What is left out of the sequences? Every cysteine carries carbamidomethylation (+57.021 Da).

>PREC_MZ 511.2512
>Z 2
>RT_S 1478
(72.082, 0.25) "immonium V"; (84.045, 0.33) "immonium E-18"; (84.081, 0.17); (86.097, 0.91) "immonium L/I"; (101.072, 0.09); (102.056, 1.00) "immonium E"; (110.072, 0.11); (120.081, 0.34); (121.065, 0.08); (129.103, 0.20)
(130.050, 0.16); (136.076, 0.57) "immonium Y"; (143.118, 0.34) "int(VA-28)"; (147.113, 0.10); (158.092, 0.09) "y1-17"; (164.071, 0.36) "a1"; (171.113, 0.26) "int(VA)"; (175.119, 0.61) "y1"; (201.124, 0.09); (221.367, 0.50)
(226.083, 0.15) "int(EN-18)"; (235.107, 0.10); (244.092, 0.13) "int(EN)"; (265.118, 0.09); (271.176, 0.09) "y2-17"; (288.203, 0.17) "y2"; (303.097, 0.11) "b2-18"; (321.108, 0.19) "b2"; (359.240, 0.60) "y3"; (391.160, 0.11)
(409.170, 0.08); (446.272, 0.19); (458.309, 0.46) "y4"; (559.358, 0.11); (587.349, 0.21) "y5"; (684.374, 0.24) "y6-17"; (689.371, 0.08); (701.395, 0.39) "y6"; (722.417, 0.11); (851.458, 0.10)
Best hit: (+27.99)-YENEVALR [85%]
PTMs: formylation on the N-terminus
Molecular formula: C44H68N12O16
Matched intensity: 73%
Cleavages seen: 6 of 7
From protein: Keratin, type I cytoskeletal 10 (KRT10, P13645)
Taxon: Homo sapiens
Neutral mass: 1020.488 Da
Order not shown by the fragments: Y1-E2

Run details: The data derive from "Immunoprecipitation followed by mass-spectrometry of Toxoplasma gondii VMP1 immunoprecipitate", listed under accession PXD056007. Sample from Toxoplasma gondii RH. Sample details: strain: RH TIR1; material: tachyzoites grown in human foreskin fibroblasts; genotype: VMP1 auxin-inducible degron, HA-tagged; treatment: no auxin (IAA); time: 48 h post-infection; extract: anti-HA immunoprecipitate. The enzyme used for digestion was trypsin. Fragmentation by HCD; spectra measured on Q Exactive HF.